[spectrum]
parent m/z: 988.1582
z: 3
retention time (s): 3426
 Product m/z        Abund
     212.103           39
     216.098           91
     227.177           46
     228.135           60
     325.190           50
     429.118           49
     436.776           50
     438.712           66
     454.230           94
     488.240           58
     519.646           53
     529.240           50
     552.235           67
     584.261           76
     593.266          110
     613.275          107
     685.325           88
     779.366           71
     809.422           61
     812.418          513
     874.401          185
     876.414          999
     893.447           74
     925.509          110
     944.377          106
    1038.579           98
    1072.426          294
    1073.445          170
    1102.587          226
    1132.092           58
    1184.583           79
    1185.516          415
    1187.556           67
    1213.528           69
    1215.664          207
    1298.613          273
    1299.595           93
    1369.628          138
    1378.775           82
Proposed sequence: FHNDVDTDQIIASQYLLLPNIEEM(ox)K 90%
Molecular formula: C131H204N32O44S
Monoisotopic mass: 2961.4430 Da
Precursor mass error: +3.3 ppm
Matched intensity: 82%
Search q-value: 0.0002
Protein match: 3-isopropylmalate dehydratase small subunit (leuD, B0MIT7)
Location: 7-31
Stretches of unproven order: F1-H2, N3-V5, D6-D8, S13-Y15, N20-I21, E22-K25
Fragment assignments: y4 = 552.235; y6 +NI = 779.366; y7 +P = 876.414; y7++ = 438.712; y9 +LL = 1102.587; y10 +L = 1215.664; y23+++ = 893.447; b5 = 613.275; b8 +DTD = 944.377; b9 +Q = 1072.426; b10 +I = 1185.516; b10++ = 593.266; b11 +I = 1298.613; b12 +A = 1369.628; b12++ = 685.325; b15++ +SQY = 874.401; y4-CH4SO = 488.240; y7-CH4SO = 812.418; y9-CH4SO = 1038.579; b10-H2O++ = 584.261; int. PN = 212.103; int. SQ = 216.098; int. II = 227.177; int. NI = 228.135; int. LPN = 325.190; int. PNIE = 454.230

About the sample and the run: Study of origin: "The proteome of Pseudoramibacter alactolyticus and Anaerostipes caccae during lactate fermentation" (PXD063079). The study covers Anaerostipes caccae and Pseudoramibacter alactolyticus. Digestion of the proteins employed trypsin. Instrument: Q Exactive (fragmentation by HCD).